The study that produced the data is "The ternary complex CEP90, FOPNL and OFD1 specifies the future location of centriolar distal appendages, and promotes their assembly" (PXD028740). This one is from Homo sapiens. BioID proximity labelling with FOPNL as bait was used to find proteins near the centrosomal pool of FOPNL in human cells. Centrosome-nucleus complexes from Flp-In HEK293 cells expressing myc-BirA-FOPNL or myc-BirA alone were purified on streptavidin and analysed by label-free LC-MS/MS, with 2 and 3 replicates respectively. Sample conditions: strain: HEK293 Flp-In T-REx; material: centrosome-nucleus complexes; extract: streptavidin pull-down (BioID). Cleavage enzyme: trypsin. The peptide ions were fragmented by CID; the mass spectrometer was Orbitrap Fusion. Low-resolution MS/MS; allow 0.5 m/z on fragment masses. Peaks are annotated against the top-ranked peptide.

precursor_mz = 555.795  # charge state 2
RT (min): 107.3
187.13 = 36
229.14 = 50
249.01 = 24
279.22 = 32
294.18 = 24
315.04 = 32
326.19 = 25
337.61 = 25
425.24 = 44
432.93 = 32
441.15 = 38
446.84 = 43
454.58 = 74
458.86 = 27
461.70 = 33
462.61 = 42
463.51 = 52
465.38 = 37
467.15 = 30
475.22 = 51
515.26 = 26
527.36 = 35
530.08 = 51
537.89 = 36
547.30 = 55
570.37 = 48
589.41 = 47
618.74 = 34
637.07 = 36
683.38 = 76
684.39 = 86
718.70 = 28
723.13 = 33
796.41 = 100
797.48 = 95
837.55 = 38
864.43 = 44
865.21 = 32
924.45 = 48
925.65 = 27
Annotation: {"294.18": "y2+ +FK", "441.15": "y3+ +F", "570.37": "y4+ +E", "683.38": "y5+ +L", "796.41": "y6+ +L", "924.45": "y7+ +Q", "187.13": "b2+ +AD", "315.04": "b3+ +Q", "925.65": "y7+ M+1"}
Sequence: ADQLLEFFK
Chance of being right: 99%
Modified residues: none
Formula: C53H79N11O15
Calculated mass: 1109.5757 Da
Matched intensity: 25%
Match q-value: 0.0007
Source protein: Splicing regulatory glutamine/lysine-rich protein 1 (SREK1, Q8WXA9)
Measured neutral mass: 1109.575 Da
Peptide ends: one end was not made by the enzyme